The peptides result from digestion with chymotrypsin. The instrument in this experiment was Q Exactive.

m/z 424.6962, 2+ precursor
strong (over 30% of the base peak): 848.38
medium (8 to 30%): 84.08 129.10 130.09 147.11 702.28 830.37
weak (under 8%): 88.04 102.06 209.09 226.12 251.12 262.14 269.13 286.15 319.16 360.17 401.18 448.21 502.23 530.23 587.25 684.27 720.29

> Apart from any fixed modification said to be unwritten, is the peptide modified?
No reportable modification.

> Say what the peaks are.
| m/z | ion |
|---|---|
| 147.11 | y1 |
| 262.14 | y2 |
| 319.16 | y3 |
| 448.21 | y4 |
| 360.17 | y6^2 |
| 286.15 | b2 |
| 401.18 | b3 |
| 530.23 | b4 |
| 587.25 | b5 |
| 702.28 | b6 |
| 129.10 | y1-H2O |
| 130.09 | y1-NH3 |
| 269.13 | b2-NH3 |
| 684.27 | b6-H2O |
| 102.06 | a1 |
| 502.23 | a4 |
| 848.38 | parent |
| 84.08 | imm(K-NH3) |
| 88.04 | imm(D) |

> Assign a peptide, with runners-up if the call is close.
ERDEGDK (secure)

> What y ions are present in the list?
y1, y2, y3, y4 and y6.

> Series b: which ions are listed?
b2, b3, b4, b5 and b6.